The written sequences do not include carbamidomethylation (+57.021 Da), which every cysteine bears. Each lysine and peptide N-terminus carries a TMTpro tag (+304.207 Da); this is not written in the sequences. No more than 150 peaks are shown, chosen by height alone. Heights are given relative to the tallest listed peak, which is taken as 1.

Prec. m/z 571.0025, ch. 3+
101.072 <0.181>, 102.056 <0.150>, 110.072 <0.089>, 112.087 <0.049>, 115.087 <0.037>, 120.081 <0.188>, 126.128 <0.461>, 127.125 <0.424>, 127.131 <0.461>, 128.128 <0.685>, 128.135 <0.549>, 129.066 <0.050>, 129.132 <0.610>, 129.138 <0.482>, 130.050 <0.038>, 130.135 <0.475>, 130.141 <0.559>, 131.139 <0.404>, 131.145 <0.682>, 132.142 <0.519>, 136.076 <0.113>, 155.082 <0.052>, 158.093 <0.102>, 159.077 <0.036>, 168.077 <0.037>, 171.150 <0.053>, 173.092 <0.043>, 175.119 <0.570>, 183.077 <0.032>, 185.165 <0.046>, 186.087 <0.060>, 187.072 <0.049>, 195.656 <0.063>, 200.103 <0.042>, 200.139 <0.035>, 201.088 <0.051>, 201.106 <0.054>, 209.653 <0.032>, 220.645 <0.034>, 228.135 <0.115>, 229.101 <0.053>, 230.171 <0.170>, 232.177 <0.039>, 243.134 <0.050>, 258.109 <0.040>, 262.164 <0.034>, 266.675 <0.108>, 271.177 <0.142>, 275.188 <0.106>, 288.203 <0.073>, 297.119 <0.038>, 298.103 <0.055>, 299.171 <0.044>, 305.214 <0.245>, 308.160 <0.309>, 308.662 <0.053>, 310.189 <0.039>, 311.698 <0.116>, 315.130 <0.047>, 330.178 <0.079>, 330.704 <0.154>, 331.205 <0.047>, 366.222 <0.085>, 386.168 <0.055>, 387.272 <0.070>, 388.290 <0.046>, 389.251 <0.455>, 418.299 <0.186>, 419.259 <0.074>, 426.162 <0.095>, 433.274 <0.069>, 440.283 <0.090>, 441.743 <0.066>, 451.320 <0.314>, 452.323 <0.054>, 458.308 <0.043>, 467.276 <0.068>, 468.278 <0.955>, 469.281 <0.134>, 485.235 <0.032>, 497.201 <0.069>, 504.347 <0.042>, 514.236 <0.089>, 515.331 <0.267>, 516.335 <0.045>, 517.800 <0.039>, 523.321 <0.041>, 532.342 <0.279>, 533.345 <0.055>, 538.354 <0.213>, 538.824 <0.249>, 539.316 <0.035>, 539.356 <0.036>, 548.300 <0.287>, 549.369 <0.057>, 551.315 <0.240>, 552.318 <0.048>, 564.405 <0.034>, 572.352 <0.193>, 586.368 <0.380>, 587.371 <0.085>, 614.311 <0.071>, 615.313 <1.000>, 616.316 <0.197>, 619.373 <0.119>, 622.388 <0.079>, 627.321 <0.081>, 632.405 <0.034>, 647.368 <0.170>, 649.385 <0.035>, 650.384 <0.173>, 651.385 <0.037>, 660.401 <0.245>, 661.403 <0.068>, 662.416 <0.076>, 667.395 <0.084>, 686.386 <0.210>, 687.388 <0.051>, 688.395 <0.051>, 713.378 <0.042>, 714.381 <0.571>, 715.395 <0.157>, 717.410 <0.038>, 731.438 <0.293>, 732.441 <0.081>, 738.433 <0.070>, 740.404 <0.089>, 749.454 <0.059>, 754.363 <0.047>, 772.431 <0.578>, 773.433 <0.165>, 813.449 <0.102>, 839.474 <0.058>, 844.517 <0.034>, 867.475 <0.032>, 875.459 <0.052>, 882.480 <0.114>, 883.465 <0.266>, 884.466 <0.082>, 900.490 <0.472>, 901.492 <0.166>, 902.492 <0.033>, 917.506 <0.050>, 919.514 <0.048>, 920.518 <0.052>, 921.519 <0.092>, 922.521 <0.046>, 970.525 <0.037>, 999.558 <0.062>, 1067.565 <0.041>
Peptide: LNQALEAESK
Estimated probability: 90%
Modifications: only the fixed ones; Calculated mass: 1709.9809 Da; Share of listed intensity explained: 39%; Residues whose order the peaks leave open: none
Matched peaks: 451.320 y1; 538.354 y2; 667.395 y3; 738.433 y4; 867.475 y5; 418.299 b1; 532.342 b2; 660.401 b3; 731.438 b4; 844.517 b5; 649.385 y3-H2O; 504.347 a2; 632.405 a3; 101.072 imm. Q; 102.056 imm. E; 305.214 intact tag; 126.128 reporter ion; 127.125 reporter ion; 127.131 reporter ion; 128.128 reporter ion; 128.135 reporter ion; 129.132 reporter ion; 129.138 reporter ion; 130.135 reporter ion; 130.141 reporter ion; 131.139 reporter ion; 131.145 reporter ion; 132.142 reporter ion; 452.323 y1 isotope; 533.345 b2 isotope; 539.356 y2 isotope; 661.403 b3 isotope; 732.441 b4 isotope
Likely interfering peptide: YM(+15.99)VVQGEAGAVIR, 3+, precursor 571.65. Ions: 175.119 y1; 288.203 y2; 387.272 y3; 458.308 y4; 515.331 y5; 586.368 y6; 615.313 b2; 714.381 b3; 772.431 y8; 813.449 b4; 900.490 y9; 999.558 y10

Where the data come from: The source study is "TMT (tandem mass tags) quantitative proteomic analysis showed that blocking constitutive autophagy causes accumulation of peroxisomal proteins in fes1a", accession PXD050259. The sample material stems from Arabidopsis thaliana. Sample details: material: seedlings; medium: MS solid medium. Digestion: trypsin. Instrument and fragmentation method: Q Exactive HF, HCD.